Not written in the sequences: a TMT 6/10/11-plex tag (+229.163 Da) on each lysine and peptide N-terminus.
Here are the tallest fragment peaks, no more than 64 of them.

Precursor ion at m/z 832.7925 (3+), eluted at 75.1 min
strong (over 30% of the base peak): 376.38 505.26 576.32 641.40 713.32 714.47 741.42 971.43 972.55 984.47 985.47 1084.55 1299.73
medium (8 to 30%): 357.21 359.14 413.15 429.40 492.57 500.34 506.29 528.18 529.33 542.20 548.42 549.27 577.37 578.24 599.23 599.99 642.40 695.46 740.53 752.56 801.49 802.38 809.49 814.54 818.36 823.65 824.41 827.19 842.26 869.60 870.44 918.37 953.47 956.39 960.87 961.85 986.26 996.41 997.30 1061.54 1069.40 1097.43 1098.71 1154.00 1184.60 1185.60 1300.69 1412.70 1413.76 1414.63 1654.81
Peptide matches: {"AQVLVEDISDILEEHAEK": "near certain"}
Calculated monoisotopic mass: 2495.3525 Da | Cleavages seen: 17 of 17 | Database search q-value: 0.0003 | Source protein: Rho guanine nucleotide exchange factor 16 (ARHGEF16, Q5VV41) | Taxon: Homo sapiens | Neutral mass: 2495.356 Da | Stretches of unproven order: none
Annotated peaks: y4++ 357.21; y1-NH3+ 359.14; y1+ 376.38; b2+ 429.40; a3+ 500.34; y2+ 505.26; y2+ 13C 506.29; b3+ 528.18; y3+ 576.32; y3+ 13C 577.37; b4+ 641.40; b4+ 13C 642.40; y4-H2O+ 695.46; y4+ 713.32; y4+ 13C 714.47; b5+ 740.53; y12++ 814.54; y5-H2O+ 824.41; y5+ 842.26; b6+ 869.60; y6-H2O+ 953.47; b15++ 960.87; y6+ 971.43; y6+ 13C 972.55; b7+ 984.47; b7+ 13C 985.47; b16++ 996.41; b17++ 1061.54; y7+ 1084.55; b8+ 1097.43; y17++ 1098.71; b9+ 1184.60; b10+ 1299.73; b10+ 13C 1300.69; b11+ 1412.70; b11+ 13C 1413.76; b13+ 1654.81

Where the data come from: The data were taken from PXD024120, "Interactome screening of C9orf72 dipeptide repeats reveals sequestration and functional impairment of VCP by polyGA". Source organism: Homo sapiens. The proteins underwent trypsin digestion. Tandem mass spectra were obtained on Orbitrap Fusion Lumos by means of CID fragmentation. Fragment tolerance: 0.5 m/z.